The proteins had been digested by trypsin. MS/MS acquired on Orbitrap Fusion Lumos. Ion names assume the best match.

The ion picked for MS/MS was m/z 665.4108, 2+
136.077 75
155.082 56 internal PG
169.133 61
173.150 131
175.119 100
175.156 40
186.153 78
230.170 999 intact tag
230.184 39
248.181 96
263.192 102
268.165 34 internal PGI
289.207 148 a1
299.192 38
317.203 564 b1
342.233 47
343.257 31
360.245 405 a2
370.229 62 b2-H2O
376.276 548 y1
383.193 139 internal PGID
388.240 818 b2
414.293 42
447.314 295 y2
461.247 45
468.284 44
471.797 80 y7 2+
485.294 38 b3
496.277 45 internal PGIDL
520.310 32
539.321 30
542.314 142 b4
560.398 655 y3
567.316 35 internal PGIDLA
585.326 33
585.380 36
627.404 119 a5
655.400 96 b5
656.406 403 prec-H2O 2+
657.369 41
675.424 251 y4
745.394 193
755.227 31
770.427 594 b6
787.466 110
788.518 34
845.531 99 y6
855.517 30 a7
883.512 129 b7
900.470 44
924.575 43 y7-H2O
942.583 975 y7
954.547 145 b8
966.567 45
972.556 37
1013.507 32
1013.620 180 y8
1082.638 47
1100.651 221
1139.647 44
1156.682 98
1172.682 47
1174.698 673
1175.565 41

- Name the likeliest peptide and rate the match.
  [TMT6plex]-SAPGIDLAK[TMT6plex] (99%)

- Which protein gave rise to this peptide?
  Keratin, type I cytoskeletal 19 (KRT14, A0A8I3NXE8), residues 333 to 341.